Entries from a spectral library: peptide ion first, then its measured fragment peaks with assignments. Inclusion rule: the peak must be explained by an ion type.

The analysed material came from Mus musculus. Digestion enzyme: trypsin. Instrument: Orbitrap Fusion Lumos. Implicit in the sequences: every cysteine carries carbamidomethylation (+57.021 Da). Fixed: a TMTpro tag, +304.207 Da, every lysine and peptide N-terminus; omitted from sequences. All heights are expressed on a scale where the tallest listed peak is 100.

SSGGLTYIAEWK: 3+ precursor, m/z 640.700
Ion at 970.5101, int. 20.8 (b7)
Ion at 952.5023, int. 10.3 (b7-H2O)
Ion at 837.4801, int. 17.1 (y4)
Ion at 807.4612, int. 33.3 (b6)
Ion at 789.4472, int. 35.6 (b6-H2O)
Ion at 766.4365, int. 12.5 (y3)
Ion at 706.4054, int. 23.6 (b5)
Ion at 637.4044, int. 39.6 (y2)
Ion at 593.3214, int. 26.4 (b4)
Ion at 451.3231, int. 72.4 (y1)
Ion at 305.2162, int. 40.9 (whole tag)
Ion at 159.0924, int. 33.0 (imm. W)
Ion at 136.0763, int. 100.0 (imm. Y)
P(correct): 99%

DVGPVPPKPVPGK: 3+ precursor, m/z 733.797
Ion at 823.5438, int. 20.2 (internal PVPPK)
Ion at 801.5167, int. 22.8 (y5)
Ion at 772.4557, int. 47.1 (b5)
Ion at 744.4620, int. 41.3 (a5)
Ion at 714.4710, int. 24.6 (y8(2+))
Ion at 699.9382, int. 16.2 (b8(2+))
Ion at 673.3879, int. 12.8 (b4)
Ion at 665.9414, int. 8.4 (y7(2+))
Ion at 627.4147, int. 18.6 (internal PPK)
Ion at 605.3964, int. 100.0 (y3)
Ion at 576.3337, int. 41.0 (b3)
Ion at 519.3124, int. 16.5 (b2)
Ion at 508.3407, int. 12.0 (y2)
Ion at 451.3237, int. 10.0 (y1)
Ion at 420.2428, int. 41.4 (b1)
Ion at 305.2167, int. 26.4 (whole tag)
Ion at 155.0823, int. 4.8 (internal GP)
P(correct): 99%

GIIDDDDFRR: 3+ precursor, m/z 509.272
Ion at 478.2881, int. 18.1 (y3)
Ion at 475.3222, int. 48.4 (b2)
Ion at 362.2377, int. 27.7 (b1)
Ion at 354.6744, int. 18.9 (y5(2+))
Ion at 305.2167, int. 19.1 (whole tag)
Ion at 297.1628, int. 25.8 (y4(2+))
Ion at 239.6489, int. 54.3 (y3(2+))
Ion at 175.1197, int. 100.0 (y1)
Ion at 158.0945, int. 17.4 (y1-NH3)
Ion at 120.0812, int. 47.2 (imm. F)
Ion at 112.0876, int. 23.8 (imm. R-NH3)
P(correct): 99%

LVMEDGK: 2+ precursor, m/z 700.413
Ion at 982.5282, int. 14.6 (y6)
Ion at 949.5011, int. 5.2 (b6)
Ion at 892.4828, int. 32.0 (b5)
Ion at 883.4525, int. 24.8 (y5)
Ion at 777.4539, int. 13.7 (b4)
Ion at 752.4199, int. 11.3 (y4)
Ion at 648.4097, int. 18.3 (b3)
Ion at 623.3699, int. 17.8 (y3)
Ion at 517.3696, int. 48.6 (b2)
Ion at 508.3452, int. 56.8 (y2)
Ion at 451.3206, int. 21.2 (y1)
Ion at 418.3006, int. 100.0 (b1)
Ion at 390.3044, int. 42.7 (a1)
Ion at 305.2166, int. 44.4 (whole tag)
P(correct): 99%

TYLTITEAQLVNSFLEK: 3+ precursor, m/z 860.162
Ion at 1041.6068, int. 17.8 (y6)
Ion at 997.5816, int. 24.8 (b6)
Ion at 927.5564, int. 18.1 (y5)
Ion at 896.5483, int. 44.7 (b5)
Ion at 878.5479, int. 22.2 (b5-H2O)
Ion at 840.5148, int. 18.2 (y4)
Ion at 783.4623, int. 100.0 (b4)
Ion at 765.4516, int. 30.7 (b4-H2O)
Ion at 693.4555, int. 38.2 (y3)
Ion at 682.4162, int. 50.7 (b3)
Ion at 580.3665, int. 42.3 (y2)
Ion at 569.3234, int. 18.4 (b2)
Ion at 451.3220, int. 39.6 (y1)
Ion at 231.1007, int. 33.3 (internal TE)
P(correct): 99%

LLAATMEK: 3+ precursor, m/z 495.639
Ion at 774.5082, int. 16.3 (b5)
Ion at 756.4984, int. 17.8 (b5-H2O)
Ion at 673.4604, int. 50.0 (b4)
Ion at 602.4201, int. 100.0 (b3)
Ion at 580.3633, int. 77.4 (y2)
Ion at 562.3549, int. 22.8 (y2-H2O)
Ion at 531.3824, int. 55.5 (b2)
Ion at 451.3221, int. 85.6 (y1)
Ion at 418.3010, int. 78.2 (b1)
Ion at 390.3067, int. 12.9 (a1)
Ion at 305.2155, int. 30.0 (whole tag)
Ion at 104.0535, int. 50.4 (imm. M)
P(correct): 99%